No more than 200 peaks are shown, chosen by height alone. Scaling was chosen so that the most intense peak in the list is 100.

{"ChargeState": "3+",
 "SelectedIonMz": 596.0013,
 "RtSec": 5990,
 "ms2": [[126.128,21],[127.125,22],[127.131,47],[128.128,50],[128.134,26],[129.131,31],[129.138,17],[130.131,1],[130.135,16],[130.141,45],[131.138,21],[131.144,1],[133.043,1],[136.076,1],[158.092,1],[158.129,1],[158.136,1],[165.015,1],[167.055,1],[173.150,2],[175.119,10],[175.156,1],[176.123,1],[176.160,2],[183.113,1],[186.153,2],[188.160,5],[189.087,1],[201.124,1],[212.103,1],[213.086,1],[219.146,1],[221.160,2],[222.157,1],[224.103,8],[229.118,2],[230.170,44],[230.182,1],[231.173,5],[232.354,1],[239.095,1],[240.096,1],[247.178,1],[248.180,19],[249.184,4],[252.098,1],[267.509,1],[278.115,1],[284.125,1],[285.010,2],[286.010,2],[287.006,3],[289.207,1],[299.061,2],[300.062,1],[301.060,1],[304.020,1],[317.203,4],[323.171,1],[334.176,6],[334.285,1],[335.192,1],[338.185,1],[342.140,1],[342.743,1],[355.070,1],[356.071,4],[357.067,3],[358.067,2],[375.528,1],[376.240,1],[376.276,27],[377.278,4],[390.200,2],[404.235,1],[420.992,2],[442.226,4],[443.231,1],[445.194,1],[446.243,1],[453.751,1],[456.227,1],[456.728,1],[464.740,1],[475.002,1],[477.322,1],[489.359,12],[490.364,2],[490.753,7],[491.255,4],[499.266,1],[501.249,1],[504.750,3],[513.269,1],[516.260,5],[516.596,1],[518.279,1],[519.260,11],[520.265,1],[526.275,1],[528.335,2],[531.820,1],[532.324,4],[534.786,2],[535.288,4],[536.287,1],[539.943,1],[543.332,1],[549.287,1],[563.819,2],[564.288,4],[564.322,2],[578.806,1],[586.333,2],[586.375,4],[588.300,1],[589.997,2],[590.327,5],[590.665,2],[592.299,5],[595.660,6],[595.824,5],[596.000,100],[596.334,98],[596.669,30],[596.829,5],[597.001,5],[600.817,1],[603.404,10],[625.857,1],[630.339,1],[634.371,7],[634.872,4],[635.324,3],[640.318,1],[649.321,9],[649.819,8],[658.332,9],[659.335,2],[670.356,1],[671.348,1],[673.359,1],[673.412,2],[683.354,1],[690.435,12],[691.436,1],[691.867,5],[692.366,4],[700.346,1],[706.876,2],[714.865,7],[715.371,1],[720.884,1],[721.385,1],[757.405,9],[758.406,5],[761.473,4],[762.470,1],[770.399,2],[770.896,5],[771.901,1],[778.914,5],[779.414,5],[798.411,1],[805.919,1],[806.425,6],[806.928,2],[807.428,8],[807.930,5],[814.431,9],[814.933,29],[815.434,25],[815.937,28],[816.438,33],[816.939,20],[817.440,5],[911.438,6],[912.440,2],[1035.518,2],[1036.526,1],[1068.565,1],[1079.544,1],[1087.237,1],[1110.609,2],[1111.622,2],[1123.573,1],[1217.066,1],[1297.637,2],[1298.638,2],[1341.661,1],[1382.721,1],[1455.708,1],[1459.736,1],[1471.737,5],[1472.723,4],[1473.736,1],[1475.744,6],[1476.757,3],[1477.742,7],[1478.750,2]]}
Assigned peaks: 376.276 y1, 489.359 y2, 603.404 y3, 690.435 y4, 761.473 y5, 634.371 y10^2, 317.203 b1, 404.235 b2, 519.260 b3, 338.185 b4^2, 464.740 b7^2, 513.269 b8^2, 592.299 b10^2, 1297.637 b11, 649.321 b11^2, 586.375 y3-NH3, 673.412 y4-NH3, 625.857 y10-NH3^2, 501.249 b3-H2O, 658.332 b4-NH3, 757.405 b5-NH3, 911.438 b7-NH3, 456.227 b7-NH3^2, 504.750 b8-NH3^2, 640.318 b11-H2O^2, 289.207 a1, 376.240 a2, 589.997 parent-H2O^3, 590.327 parent-NH3^3, 596.000 parent^3, 252.098 int. D[-18.0106]GP, 230.170 intact tag, 126.128 tag reporter, 127.125 tag reporter, 127.131 tag reporter, 128.128 tag reporter, 128.134 tag reporter, 129.131 tag reporter, 129.138 tag reporter, 130.131 tag reporter, 130.135 tag reporter, 130.141 tag reporter, 131.138 tag reporter, 131.144 tag reporter, 231.173 intact tag M+1, 377.278 y1 M+1, 456.728 b7-NH3^2 M+1, 490.364 y2 M+1, 520.265 b3 M+1, 590.665 parent-NH3^3 M+1, 596.334 parent^3 M+1, 596.669 parent^3 M+2, 597.001 parent^3 M+3, 634.872 y10^2 M+1, 649.819 b11^2 M+1, 659.335 b4-NH3 M+1, 691.436 y4 M+1, 758.406 b5-NH3 M+1, 912.440 b7-NH3 M+1, 1298.638 b11 M+1
First choice: [+229.1629]-SSDRVD[-18.0106]GPASNLK[+229.1629]
How sure: very likely
Other possibilities: none
Calculated mass: 1784.9787 Da
Mass error: +1.9 ppm
Explained intensity: 63%
Bonds covered: 10 of 12
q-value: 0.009
Source protein: Collagen alpha-3(VI) chain (COL6A3, P12111)
Residues: 952-964
Species: Homo sapiens
Precursor neutral mass: 1784.982 Da

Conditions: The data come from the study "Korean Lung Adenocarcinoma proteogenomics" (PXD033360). The sample originates from Homo sapiens. Conditions of this sample: material: lung tissue; clinical group: never-smoker lung adenocarcinoma without EGFR or ALK alteration; extract: tryptic peptides, high-pH reversed-phase fraction, global proteome; fraction: 10. The proteins underwent trypsin digestion. Fragmentation was carried out by HCD, with Q Exactive as the instrument.